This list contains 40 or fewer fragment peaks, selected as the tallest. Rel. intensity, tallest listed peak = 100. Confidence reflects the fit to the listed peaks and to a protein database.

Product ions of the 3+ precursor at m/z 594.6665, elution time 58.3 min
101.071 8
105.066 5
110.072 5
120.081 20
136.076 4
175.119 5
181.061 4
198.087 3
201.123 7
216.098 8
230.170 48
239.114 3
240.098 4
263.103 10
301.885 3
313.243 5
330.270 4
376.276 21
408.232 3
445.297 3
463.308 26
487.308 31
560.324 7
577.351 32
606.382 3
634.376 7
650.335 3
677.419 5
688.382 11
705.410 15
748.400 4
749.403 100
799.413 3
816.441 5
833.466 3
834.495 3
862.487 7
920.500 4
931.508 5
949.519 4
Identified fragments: Q immonium 101.07 | F immonium 120.08 | internal-SQ-H2O 198.09 | internal-IS 201.12 | internal-SQ 216.10 | intact tag 230.17 | internal-FD 263.10 | a1+ 330.27 | y1+ 376.28 | y5-H2O++ 408.23 | y2-H2O+ 445.30 | y2+ 463.31 | b2+ 487.31 | y3-NH3+ 560.32 | y3+ 577.35 | a3+ 606.38 | b3+ 634.38 | y4-NH3+ 688.38 | y4+ 705.41 | b4+ 749.40 | y5-NH3+ 816.44 | y5+ 833.47 | a5+ 834.50 | b5+ 862.49 | y6+ 920.50 | b6-H2O+ 931.51 | b6+ 949.52
Call: K(tmt)EFDISQQNSK(tmt) (more likely than not, 75%); else (tmt)-KEFDISQQNSK(tmt) (less likely, 20%)
The site of the modification is ambiguous.
Protein's organism: Mus musculus
Precursor neutral mass: 1780.978 Da

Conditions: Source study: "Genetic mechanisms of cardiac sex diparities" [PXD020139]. Source species: Mus musculus. Sample details: material: heart; mixed conditions: sexes and strains or genotypes in one TMT set; fraction: 3. Protease used: trypsin. Data were collected with HCD fragmentation on Q Exactive HF.